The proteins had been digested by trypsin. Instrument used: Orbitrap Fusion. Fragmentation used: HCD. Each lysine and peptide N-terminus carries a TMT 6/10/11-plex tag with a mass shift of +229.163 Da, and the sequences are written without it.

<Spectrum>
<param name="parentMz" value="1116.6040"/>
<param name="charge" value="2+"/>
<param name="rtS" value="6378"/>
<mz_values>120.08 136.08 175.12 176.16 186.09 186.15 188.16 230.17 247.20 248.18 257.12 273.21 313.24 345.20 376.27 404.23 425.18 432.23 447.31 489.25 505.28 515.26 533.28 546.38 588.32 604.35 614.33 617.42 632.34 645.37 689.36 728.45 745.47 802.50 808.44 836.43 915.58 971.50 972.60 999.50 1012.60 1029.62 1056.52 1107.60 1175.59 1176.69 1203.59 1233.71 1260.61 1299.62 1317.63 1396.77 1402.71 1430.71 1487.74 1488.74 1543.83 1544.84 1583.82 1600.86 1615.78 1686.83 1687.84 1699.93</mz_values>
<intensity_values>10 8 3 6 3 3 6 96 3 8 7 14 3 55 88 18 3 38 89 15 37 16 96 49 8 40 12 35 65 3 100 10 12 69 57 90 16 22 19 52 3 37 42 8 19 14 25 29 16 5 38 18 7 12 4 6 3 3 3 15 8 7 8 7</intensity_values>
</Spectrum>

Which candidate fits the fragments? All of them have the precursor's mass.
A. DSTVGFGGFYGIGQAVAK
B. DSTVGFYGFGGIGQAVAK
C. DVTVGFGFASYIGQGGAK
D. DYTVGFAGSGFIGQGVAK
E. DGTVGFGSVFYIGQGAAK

B
How many b and y ions does each candidate match? 24 for A, 30 for B, 3 for C, 5 for D and 3 for E.

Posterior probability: 99%
Labelled peaks: 120.08 is immonium F | 136.08 is immonium Y | 186.09 is internal GQ | 230.17 is whole tag | 257.12 is internal GQA | 345.20 is b1 | 376.27 is y1 | 404.23 is a2 | 425.18 is internal GFYG | 432.23 is b2 | 447.31 is y2 | 505.28 is a3 | 515.26 is b3-H2O | 533.28 is b3 | 546.38 is y3 | 604.35 is a4 | 614.33 is b4-H2O | 617.42 is y4 | 632.34 is b4 | 689.36 is b5 | 728.45 is y5-NH3 | 745.47 is y5 | 802.50 is y6 | 808.44 is a6 | 836.43 is b6 | 915.58 is y7 | 971.50 is a7 | 972.60 is y8 | 999.50 is b7 | 1012.60 is y9-NH3 | 1029.62 is y9 | 1056.52 is b8 | 1107.60 is parent-H2O++ | 1175.59 is a9 | 1176.69 is y10 | 1203.59 is b9 | 1233.71 is y11 | 1260.61 is b10 | 1299.62 is b11-H2O | 1317.63 is b11 | 1396.77 is y12 | 1402.71 is a12 | 1430.71 is b12 | 1487.74 is b13 | 1488.74 is b13 isotope | 1543.83 is y13 | 1544.84 is y13 isotope | 1583.82 is y14-NH3 | 1600.86 is y14 | 1615.78 is b14 | 1686.83 is b15 | 1687.84 is b15 isotope | 1699.93 is y15